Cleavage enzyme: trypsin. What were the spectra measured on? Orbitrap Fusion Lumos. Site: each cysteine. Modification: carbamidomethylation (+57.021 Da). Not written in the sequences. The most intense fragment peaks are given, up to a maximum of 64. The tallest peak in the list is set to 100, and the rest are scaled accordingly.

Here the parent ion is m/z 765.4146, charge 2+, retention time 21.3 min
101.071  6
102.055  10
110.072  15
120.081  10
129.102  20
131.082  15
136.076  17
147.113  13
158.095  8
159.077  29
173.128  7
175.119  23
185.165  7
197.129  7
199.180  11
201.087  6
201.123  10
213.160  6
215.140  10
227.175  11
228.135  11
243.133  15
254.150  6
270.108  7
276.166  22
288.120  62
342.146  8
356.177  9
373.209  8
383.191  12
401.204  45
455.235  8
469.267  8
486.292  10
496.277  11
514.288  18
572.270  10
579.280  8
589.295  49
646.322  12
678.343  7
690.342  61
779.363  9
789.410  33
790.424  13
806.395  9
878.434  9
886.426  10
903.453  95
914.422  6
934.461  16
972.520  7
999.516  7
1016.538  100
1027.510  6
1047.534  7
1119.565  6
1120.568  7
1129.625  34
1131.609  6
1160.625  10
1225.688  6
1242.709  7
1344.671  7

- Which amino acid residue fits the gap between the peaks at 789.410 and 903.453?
  Observed difference: 114.043. Matching residue: asparagine (N). Residue mass: 114.043.

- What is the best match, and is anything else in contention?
  SAELLLNVTPSETR 99%

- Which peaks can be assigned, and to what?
  1016.54 [y9] | 903.45 [y8] | 288.12 [b3] | 690.34 [y6] | 589.30 [y5] | 401.20 [b4] | 1129.63 [y10] | 789.41 [y7] | 159.08 [b2] | 175.12 [y1] | 276.17 [y2] | 514.29 [b5] | 131.08 [a2] | 243.13 [internal-EL] | 383.19 [b4-H2O] | 496.28 [b5-H2O] | 228.14 [internal-LN] | 227.18 [internal-LL] | 199.18 [internal-LL-CO] | 486.29 [a5] | 215.14 [internal-EL-CO] | 572.27 [y5-NH3] | 201.12 [internal-VT] | 102.06 [imm(E)] | 886.43 [y8-NH3] | 373.21 [a4] | 158.10 [y1-NH3] | 1242.71 [y11] | 999.52 [y9-NH3] | 173.13 [internal-VT-CO] | 270.11 [b3-H2O] | 1225.69 [y11-NH3] | 201.09 [internal-AE]

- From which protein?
  Ribonuclease G (VC_0419, Q9KUU6), residues 2 to 15.